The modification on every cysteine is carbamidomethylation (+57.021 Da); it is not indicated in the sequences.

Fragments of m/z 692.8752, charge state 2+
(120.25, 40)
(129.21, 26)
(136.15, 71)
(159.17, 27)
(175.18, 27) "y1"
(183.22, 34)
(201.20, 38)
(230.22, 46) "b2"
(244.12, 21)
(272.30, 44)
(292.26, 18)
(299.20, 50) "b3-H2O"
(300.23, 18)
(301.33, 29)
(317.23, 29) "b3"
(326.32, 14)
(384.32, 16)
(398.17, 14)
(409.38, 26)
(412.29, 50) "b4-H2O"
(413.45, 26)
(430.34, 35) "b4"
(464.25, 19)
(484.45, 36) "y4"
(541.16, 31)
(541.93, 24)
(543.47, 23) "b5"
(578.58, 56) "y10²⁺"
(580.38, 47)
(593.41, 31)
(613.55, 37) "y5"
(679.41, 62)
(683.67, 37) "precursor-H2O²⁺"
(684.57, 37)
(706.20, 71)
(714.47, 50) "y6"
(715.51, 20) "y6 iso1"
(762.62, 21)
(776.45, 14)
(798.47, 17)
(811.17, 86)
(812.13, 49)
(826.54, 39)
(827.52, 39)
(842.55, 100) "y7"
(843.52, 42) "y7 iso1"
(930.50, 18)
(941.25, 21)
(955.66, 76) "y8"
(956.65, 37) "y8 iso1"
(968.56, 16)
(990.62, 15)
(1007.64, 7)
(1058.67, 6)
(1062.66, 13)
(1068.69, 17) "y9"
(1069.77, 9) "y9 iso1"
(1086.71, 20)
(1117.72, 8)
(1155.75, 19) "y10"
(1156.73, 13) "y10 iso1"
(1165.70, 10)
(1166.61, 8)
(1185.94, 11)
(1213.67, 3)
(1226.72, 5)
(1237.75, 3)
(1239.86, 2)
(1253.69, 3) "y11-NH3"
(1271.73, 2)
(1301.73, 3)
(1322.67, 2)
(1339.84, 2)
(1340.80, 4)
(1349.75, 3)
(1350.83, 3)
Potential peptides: {"NDSLIQTEPIVR": "near certain, 99%"}
Modifications: none | Calculated monoisotopic mass: 1383.7358 Da | Explained intensity: 40% | Bond coverage: 8 of 11 | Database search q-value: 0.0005 | Precursor neutral mass: 1383.736 Da | Order taken from the database: N1-D2, P9-V11

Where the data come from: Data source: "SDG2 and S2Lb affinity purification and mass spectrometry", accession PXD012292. Source species: Arabidopsis thaliana. The sample: material: seedlings; time: 10 days old. Digestion enzyme: trypsin. MS used: Orbitrap Fusion. Fragment masses are of low resolution, good to about 0.5 m/z.